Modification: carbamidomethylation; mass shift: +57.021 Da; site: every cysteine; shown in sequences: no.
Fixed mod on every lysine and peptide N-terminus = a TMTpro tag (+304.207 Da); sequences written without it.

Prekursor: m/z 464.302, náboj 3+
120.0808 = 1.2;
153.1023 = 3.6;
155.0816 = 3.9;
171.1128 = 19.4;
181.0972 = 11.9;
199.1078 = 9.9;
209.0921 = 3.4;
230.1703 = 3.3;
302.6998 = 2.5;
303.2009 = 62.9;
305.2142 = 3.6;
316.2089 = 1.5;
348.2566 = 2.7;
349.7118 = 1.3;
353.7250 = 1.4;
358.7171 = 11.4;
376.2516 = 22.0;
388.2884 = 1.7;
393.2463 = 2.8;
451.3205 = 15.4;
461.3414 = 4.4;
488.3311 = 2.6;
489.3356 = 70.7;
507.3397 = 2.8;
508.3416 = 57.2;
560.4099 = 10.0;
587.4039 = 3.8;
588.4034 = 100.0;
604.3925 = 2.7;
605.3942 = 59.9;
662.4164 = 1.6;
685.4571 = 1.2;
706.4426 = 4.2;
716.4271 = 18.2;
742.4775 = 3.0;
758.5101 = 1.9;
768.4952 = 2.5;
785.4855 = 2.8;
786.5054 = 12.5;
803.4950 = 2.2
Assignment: ALVPTPGK (near certain)
Molecular formula: C52[13C]14H113N11[15N]4O16
Explained intensity: 88%
Backbone bonds with an ion: 7 of 7
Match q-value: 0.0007
From protein: Nucleolin (Ncl, P09405)
Measured neutral mass: 1389.884 Da
Order not fixed by the main ion series: none
Fragment ions: 155.0816 PG internal; 171.1128 PT-28 internal; 181.0972 PT-18 internal; 199.1078 PT internal; 303.2009 y3^2; 305.2142 intact tag; 348.2566 a1; 353.7250 y4^2; 376.2516 b1; 393.2463 y5-18^2; 451.3205 y1; 461.3414 a2; 489.3356 b2; 508.3416 y2; 560.4099 a3; 588.4034 b3; 605.3942 y3; 685.4571 b4; 706.4426 y4; 758.5101 a5; 768.4952 b5-18; 785.4855 y5-18; 786.5054 b5; 803.4950 y5

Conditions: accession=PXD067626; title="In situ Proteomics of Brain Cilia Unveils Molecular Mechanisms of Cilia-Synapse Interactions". Sampled organism(s): Mus musculus. Sample conditions: extract: streptavidin-enriched biotinylated proteins; fraction: fraction 10. Protease: trypsin. Fragmented by HCD.